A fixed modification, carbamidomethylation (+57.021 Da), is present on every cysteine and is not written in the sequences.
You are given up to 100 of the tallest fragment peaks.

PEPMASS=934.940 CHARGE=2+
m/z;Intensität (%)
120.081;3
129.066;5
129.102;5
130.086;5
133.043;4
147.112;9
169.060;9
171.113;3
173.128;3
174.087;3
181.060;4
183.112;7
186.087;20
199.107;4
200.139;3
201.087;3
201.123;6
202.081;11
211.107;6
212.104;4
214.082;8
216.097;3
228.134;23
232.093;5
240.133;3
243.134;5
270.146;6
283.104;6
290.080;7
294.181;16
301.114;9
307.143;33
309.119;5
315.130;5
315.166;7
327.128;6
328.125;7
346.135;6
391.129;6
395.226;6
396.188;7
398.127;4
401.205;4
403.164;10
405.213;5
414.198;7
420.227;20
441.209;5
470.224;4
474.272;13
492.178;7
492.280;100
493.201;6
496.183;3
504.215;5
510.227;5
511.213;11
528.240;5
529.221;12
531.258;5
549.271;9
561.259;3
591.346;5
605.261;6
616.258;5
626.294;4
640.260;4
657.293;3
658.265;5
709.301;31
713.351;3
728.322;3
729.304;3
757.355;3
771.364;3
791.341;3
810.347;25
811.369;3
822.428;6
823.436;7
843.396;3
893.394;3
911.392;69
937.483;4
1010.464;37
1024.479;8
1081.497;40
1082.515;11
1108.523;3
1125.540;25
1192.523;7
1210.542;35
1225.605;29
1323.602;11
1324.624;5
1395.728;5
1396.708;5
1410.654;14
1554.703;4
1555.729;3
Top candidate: INSGSSLEAVTTCELCK
Conf.: 99%
Could also be: -
Mods: only the fixed ones
Calculated mass: 1867.8656 Da
Matched intensity: 52%
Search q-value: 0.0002
Precursor neutral mass: 1867.865 Da
Order taken from the database: I1-N2, G4-S5, S6-L7
Marked peaks:
y1-H2O: 129.102
y1-NH3: 130.086
imm(C(cam)): 133.043
y1: 147.112
int. AV: 171.113
int. SL-CO: 173.128
int. NS-CO: 174.087
int. SL-H2O: 183.112
a2: 200.139
int. EA: 201.087
int. SL: 201.123
int. NS: 202.081
b2-NH3: 211.107
int. SGS-H2O: 214.082
b2: 228.134
int. SGS: 232.093
int. LE: 243.134
int. CE: 290.080
y2: 307.143
b3: 315.166
int. NSGS: 346.135
int. TCE: 391.129
int. SLEA: 401.205
int. CEL: 403.164
y3: 420.227
b5-H2O: 441.209
int. TTCE: 492.178
b6-H2O: 528.240
b6-NH3: 529.221
y4-H2O: 531.258
y4: 549.271
y5: 709.301
y6: 810.347
y7-H2O: 893.394
y7: 911.392
y8: 1010.464
y9: 1081.497
y10-H2O: 1192.523
y10: 1210.542
y12: 1410.654
y14: 1554.703

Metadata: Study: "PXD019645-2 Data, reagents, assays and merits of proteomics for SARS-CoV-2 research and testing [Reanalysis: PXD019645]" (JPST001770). Enzymatic digestion was performed using trypsin. Note that the instrument was Orbitrap Fusion Lumos.